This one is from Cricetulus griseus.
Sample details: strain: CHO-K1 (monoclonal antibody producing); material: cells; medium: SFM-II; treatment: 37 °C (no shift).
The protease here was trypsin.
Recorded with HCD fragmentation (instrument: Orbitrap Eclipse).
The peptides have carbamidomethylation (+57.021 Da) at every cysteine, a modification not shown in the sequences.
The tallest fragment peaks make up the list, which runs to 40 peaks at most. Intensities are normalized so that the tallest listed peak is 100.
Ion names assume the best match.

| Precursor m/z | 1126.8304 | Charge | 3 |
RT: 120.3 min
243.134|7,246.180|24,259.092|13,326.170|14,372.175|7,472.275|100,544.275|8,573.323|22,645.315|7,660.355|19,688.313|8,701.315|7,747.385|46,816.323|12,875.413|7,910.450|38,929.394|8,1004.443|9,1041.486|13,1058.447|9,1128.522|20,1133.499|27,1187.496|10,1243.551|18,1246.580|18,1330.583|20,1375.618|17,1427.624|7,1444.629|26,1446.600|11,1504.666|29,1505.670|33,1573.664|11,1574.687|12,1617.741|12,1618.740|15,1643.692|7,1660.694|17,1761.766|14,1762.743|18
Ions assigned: 246.180 y2, 472.275 y4, 573.323 y5, 660.355 y6, 747.385 y7, 910.450 y8, 1041.486 y9, 1128.522 y10, 1243.551 y11, 1330.583 y12, 1444.629 y13, 1573.664 y14, 1660.694 y15, 544.275 b5, 875.413 b8, 1133.499 b10, 1246.580 b11, 1375.618 b12, 1504.666 b13, 1617.741 b14, 1058.447 y19-NH3(2+), 243.134 int EL, 259.092 int EE, 326.170 int PEV, 372.175 int EEL, 1505.670 b13 iso1, 1618.740 b14 iso1
Putative peptide: IGFPETTEEELEEITSENSDSMYSSTPEVK
Reliability: 99%
Mods: none; Bond coverage: 20 of 29; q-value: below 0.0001; Neutral mass: 3377.469 Da